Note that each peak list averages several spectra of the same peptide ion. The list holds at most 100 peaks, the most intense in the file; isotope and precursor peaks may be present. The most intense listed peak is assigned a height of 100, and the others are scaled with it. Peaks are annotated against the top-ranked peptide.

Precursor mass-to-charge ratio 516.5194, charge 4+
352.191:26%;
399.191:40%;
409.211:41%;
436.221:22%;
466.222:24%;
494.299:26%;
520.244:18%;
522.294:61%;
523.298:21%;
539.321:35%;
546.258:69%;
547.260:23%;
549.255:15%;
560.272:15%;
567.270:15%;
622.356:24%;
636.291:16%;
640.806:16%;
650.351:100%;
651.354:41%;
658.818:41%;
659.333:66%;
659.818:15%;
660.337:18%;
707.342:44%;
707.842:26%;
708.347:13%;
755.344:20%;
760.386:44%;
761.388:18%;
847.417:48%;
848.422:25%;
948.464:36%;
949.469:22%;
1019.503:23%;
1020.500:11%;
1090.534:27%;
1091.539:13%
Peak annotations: 352.191 = b3, 399.191 = y3, 409.211 = b4, 436.221 = HGLQ internal, 466.222 = y8-NH3(2+), 494.299 = a5, 522.294 = b5, 523.298 = b5+i, 546.258 = y4, 547.260 = y4+i, 567.270 = PPEAAT internal, 622.356 = a6, 650.351 = b6, 651.354 = b6+i, 658.818 = y12(2+), 659.333 = y5, 660.337 = y5+i, 707.342 = y13(2+), 707.842 = y13(2+)+i, 708.347 = y13(2+)+2i, 760.386 = y6, 761.388 = y6+i, 847.417 = y7, 848.422 = y7+i, 948.464 = y8, 949.469 = y8+i, 1019.503 = y9, 1020.500 = y9+i, 1090.534 = y10, 1091.539 = y10+i
Rank 1: TLHGLQPPEAATSTLFHDK
Estimated probability: 99%
PTMs: none
Matched intensity: 87%
Cleavages seen: 13 of 18

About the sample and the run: Species of origin: Zea mays. The peptide ions were fragmented by CID.